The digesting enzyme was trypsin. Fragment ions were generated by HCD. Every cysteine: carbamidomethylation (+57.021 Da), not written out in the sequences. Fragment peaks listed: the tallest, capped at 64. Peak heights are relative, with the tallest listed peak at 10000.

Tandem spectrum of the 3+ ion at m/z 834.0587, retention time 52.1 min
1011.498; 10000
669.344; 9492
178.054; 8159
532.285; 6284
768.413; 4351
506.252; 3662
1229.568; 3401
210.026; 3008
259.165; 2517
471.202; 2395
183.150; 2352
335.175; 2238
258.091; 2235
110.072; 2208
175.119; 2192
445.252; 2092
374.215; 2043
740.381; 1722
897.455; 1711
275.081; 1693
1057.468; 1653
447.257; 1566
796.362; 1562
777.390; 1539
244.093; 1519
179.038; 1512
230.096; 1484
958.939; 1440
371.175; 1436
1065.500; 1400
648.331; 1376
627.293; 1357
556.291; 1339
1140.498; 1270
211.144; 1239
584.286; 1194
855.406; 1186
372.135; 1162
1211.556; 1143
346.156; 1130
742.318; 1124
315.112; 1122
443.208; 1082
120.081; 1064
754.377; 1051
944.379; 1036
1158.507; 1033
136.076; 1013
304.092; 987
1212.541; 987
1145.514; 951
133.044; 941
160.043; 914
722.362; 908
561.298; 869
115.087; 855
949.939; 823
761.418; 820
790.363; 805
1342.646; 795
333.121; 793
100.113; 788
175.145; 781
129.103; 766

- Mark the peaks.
  imm(H) (110.072); imm(C(cam)) (133.044); y1 (175.119); a2 (183.150); b2 (211.144); internal-PC-CO (230.096); internal-NE (244.093); internal-PC (258.091); internal-CGG (275.081); internal-PCG (315.112); internal-W[Dioxidation]N (333.121); y7(2+) (335.175); b3 (371.175); internal-PCGG (372.135); y4 (374.215); y5 (445.252); internal-PCGGV (471.202); y10(2+) (506.252); y6 (532.285); a6 (556.291); b6 (584.286); y7 (669.344); b8 (740.381); y8 (768.413); y23(3+) (796.362); b9 (855.406); y9 (897.455); y18-H2O(2+) (949.939); y18(2+) (958.939); y10 (1011.498); b11 (1057.468); y21(2+) (1065.500); b12-H2O (1140.498); y22(2+) (1145.514); b12 (1158.507); y11-H2O (1211.556); y11-NH3 (1212.541); y11 (1229.568); y12 (1342.646)

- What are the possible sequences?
  1. LPCGGVGVDSDTIW[Dioxidation]NEVHSAGAAR (fairly high, 90%)